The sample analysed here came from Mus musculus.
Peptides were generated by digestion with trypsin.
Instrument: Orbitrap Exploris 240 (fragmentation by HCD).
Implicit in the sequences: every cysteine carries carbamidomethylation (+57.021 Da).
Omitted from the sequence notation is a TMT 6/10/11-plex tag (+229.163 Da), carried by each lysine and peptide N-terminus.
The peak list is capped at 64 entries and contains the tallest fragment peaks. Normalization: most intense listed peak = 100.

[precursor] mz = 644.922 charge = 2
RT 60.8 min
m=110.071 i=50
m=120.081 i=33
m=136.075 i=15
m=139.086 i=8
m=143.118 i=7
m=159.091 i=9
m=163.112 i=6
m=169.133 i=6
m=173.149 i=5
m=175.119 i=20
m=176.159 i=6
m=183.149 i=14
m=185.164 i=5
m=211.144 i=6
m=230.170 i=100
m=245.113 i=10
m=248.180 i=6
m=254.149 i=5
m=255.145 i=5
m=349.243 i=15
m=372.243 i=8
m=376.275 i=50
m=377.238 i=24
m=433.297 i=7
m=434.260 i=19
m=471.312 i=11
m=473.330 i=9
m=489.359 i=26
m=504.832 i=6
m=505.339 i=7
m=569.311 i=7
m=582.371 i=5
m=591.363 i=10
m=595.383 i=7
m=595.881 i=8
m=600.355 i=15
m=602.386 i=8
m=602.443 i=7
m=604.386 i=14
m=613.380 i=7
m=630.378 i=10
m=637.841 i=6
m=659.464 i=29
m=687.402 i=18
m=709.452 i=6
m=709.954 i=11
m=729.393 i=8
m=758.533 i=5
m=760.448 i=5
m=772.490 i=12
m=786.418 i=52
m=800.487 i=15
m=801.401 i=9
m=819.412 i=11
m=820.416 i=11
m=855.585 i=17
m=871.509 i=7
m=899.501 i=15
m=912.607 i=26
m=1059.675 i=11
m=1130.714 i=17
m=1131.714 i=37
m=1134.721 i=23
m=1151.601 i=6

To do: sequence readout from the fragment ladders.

Taking the precursor at m/z 644.922 with its charge of 2+, we get a neutral mass of 1287.829 Da.

y ladder from the C-terminus, baseline water + proton = 19.018:
y1 376.275: +357.257 = K(+229.16)
y2 489.359: +113.084 = L/I
y3 602.443: +113.084 = L/I
y4 659.464: +57.021 = G
y5 758.533: +99.069 = V
y6 855.585: +97.052 = P
y7 912.607: +57.022 = G
From the last y ion to the whole peptide (MH+): 376.23 = F with the terminal +229.16

b series from the N-terminal end, starting value H+ (1.007):
b1 377.238: +376.231 = F with the terminal +229.16
b2 434.260: +57.022 = G
b4 630.378: +196.118 = maybe P + V; order not shown
b5 687.402: +57.024 = G
b6 800.487: +113.085 = L/I
Last b ion to MH+ minus water: 470.34 = maybe K(+229.16) + L/I; order not shown

The match is the peptide FGPVGILK. Its calculated mass is 1287.832 Da. Caveat: nothing in these steps tells L from I.

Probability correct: 99%
Peak assignments:
120.081: F immonium
230.170: intact tag
254.149: internal GPV
349.243: a(1)
376.275: y(1)
377.238: b(1)
434.260: b(2)
489.359: y(2)
602.386: a(4)
602.443: y(3)
630.378: b(4)
659.464: y(4)
687.402: b(5)
758.533: y(5)
772.490: a(6)
800.487: b(6)
855.585: y(6)
912.607: y(7)